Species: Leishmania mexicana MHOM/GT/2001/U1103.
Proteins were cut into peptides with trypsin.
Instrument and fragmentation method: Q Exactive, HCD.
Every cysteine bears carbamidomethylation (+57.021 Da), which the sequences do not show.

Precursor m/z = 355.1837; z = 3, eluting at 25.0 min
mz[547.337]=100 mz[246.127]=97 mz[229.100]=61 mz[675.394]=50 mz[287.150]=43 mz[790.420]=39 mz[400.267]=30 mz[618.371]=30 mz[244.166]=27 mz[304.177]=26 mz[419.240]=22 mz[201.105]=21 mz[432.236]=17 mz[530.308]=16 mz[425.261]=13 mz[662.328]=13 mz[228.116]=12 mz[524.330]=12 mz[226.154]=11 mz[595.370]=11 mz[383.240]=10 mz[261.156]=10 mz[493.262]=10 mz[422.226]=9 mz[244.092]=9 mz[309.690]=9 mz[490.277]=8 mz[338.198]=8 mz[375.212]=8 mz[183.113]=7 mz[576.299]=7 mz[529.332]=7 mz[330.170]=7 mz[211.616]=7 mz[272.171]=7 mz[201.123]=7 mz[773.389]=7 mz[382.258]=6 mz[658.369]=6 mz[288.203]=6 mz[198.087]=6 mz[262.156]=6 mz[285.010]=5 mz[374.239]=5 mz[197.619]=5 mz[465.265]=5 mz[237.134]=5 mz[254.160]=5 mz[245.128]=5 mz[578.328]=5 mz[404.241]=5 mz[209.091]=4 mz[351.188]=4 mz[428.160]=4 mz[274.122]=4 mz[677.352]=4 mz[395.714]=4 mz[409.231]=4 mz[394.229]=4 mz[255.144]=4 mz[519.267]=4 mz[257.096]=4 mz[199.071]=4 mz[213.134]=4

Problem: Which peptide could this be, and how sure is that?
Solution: CIDGAFRPK
Chance of being right: 99%
Could also be: none in contention

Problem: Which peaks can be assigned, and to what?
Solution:
- y2-H2O, 226.15
- internal-DGA, 244.09
- y2, 244.17
- a2, 246.13
- internal-RP, 254.16
- b2, 274.12
- internal-FR, 304.18
- y5 2+, 309.69
- y6 2+, 338.20
- internal-AFR, 375.21
- y3-H2O, 382.26
- y3-NH3, 383.24
- y7 2+, 395.71
- y3, 400.27
- b4-H2O, 428.16
- internal-GAFR, 432.24
- y4-NH3, 530.31
- y4, 547.34
- y5, 618.37
- y6-NH3, 658.37
- y6, 675.39
- y7-NH3, 773.39
- y7, 790.42